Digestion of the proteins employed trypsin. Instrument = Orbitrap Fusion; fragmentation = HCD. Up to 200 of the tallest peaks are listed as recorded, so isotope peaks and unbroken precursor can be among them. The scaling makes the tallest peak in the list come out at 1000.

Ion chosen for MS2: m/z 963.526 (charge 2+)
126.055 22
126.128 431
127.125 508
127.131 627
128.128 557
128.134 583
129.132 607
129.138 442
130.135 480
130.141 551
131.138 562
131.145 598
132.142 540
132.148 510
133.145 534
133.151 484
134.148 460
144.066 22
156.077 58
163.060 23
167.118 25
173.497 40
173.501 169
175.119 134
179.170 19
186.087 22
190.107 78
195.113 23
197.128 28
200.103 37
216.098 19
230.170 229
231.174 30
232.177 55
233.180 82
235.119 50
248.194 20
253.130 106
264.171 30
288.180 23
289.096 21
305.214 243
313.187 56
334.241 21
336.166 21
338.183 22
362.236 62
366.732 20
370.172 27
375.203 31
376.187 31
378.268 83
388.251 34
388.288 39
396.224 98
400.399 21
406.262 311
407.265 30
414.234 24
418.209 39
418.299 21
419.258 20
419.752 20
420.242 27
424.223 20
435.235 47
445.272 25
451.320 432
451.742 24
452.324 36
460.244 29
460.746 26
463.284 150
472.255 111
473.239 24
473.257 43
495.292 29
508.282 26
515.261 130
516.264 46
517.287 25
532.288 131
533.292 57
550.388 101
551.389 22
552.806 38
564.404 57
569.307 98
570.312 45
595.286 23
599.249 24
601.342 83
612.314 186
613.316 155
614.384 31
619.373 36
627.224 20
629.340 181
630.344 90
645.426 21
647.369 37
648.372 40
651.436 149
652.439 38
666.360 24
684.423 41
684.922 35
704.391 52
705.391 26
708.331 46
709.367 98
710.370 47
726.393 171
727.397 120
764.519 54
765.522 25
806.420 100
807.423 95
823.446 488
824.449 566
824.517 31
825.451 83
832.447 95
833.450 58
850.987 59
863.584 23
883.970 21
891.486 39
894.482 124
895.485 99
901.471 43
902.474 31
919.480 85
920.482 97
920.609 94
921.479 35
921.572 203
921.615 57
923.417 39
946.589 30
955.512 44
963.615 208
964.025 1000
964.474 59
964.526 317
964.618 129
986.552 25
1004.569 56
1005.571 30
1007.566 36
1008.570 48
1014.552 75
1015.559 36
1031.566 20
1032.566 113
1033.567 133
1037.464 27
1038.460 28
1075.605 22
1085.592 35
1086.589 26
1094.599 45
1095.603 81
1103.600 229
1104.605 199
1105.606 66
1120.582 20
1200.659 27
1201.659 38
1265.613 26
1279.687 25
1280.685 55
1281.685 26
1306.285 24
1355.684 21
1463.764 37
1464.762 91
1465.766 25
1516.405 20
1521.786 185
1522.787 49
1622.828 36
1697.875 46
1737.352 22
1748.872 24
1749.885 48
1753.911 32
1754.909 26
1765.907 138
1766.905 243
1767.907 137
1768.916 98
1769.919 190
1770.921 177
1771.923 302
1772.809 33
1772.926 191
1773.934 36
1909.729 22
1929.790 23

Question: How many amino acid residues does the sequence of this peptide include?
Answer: It contains 16 residues.

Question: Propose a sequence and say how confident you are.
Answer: [+304.2071]-TGPSGQSLAPPPPPYR
Reliability: high
Lower-ranked matches: none

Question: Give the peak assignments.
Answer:
- reporter ion, 126.128
- reporter ion, 127.125
- reporter ion, 127.131
- reporter ion, 128.128
- reporter ion, 128.134
- reporter ion, 129.132
- reporter ion, 129.138
- reporter ion, 130.135
- reporter ion, 130.141
- reporter ion, 131.138
- reporter ion, 131.145
- reporter ion, 132.142
- reporter ion, 132.148
- reporter ion, 133.145
- reporter ion, 133.151
- reporter ion, 134.148
- y1, 175.119
- intact tag, 305.214
- y2, 338.183
- int PSGQ, 370.172
- a1, 378.268
- b1, 406.262
- b1 isotope, 407.265
- y3-NH3, 418.209
- y3, 435.235
- b2-H2O, 445.272
- b2, 463.284
- y4-NH3, 515.261
- y4-NH3 isotope, 516.264
- y4, 532.288
- y4 isotope, 533.292
- y5-NH3, 612.314
- a4, 619.373
- y5, 629.340
- y5 isotope, 630.344
- b4, 647.369
- b5, 704.391
- b5 isotope, 705.391
- y6-NH3, 709.367
- y6-NH3 isotope, 710.370
- y6, 726.393
- y6 isotope, 727.397
- y7-NH3, 806.420
- y7-NH3 isotope, 807.423
- y7, 823.446
- b6, 832.447
- b6 isotope, 833.450
- a7, 891.486
- y8, 894.482
- y8 isotope, 895.485
- b7-H2O, 901.471
- b7-H2O isotope, 902.474
- b7, 919.480
- b7 isotope, 920.482
- b7 2nd isotope, 921.479
- a8, 1004.569
- a8 isotope, 1005.571
- y9, 1007.566
- b8-H2O, 1014.552
- b8-H2O isotope, 1015.559
- b8, 1032.566
- b8 isotope, 1033.567
- a9, 1075.605
- b9-H2O, 1085.592
- b9-H2O isotope, 1086.589
- y10, 1094.599
- b9, 1103.600
- b9 isotope, 1104.605
- b9 2nd isotope, 1105.606
- b10, 1200.659
- b10 isotope, 1201.659
- y12, 1279.687
- b11-NH3, 1280.685
- b11-NH3 isotope, 1281.685
- y14, 1463.764

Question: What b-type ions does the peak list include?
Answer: b1, b2, b4, b5, b6, b7, b8, b9 and b10.